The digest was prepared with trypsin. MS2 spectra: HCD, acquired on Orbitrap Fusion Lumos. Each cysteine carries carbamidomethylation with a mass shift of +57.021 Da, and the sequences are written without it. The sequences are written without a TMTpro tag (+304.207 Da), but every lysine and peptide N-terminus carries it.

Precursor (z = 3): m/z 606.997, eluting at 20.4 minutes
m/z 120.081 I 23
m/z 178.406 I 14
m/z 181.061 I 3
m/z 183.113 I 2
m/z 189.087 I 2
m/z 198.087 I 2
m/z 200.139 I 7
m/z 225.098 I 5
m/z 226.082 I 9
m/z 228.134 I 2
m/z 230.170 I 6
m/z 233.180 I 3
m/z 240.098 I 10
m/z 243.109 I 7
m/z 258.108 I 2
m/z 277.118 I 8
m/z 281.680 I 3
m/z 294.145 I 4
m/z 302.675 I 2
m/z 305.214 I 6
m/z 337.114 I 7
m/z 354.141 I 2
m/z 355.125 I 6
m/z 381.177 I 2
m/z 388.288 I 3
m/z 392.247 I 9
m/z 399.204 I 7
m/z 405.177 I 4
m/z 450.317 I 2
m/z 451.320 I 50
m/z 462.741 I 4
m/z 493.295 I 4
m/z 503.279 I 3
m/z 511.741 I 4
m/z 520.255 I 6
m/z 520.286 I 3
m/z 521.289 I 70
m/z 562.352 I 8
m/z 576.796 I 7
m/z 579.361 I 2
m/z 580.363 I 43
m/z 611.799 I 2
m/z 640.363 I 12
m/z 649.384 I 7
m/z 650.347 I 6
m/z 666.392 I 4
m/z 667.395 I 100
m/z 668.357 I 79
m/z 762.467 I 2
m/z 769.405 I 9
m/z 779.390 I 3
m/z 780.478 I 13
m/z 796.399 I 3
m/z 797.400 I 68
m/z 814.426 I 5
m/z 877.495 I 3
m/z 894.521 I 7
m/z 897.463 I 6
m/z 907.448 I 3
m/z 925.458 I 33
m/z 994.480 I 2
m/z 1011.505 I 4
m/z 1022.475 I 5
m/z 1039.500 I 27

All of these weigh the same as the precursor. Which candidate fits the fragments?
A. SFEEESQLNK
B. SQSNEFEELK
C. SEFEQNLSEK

Answer: C (SEFEQNLSEK).

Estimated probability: 99%
Interpreted peaks:
- 120.081: imm. F
- 200.139: internal-NL-CO
- 228.134: internal-NL
- 240.098: internal-EQ-H2O
- 243.109: internal-QN
- 258.108: internal-EQ
- 277.118: internal-EF
- 281.680: y2-H2O++
- 305.214: intact tag
- 392.247: b1+
- 405.177: internal-FEQ
- 451.320: y1+
- 493.295: a2+
- 503.279: b2-H2O+
- 521.289: b2+
- 562.352: y2-H2O+
- 580.363: y2+
- 640.363: a3+
- 649.384: y3-H2O+
- 650.347: b3-H2O+
- 667.395: y3+
- 668.357: b3+
- 762.467: y4-H2O+
- 769.405: a4+
- 779.390: b4-H2O+
- 780.478: y4+
- 797.400: b4+
- 877.495: y5-NH3+
- 894.521: y5+
- 897.463: a5+
- 907.448: b5-H2O+
- 925.458: b5+
- 1011.505: a6+
- 1022.475: b6-NH3+
- 1039.500: b6+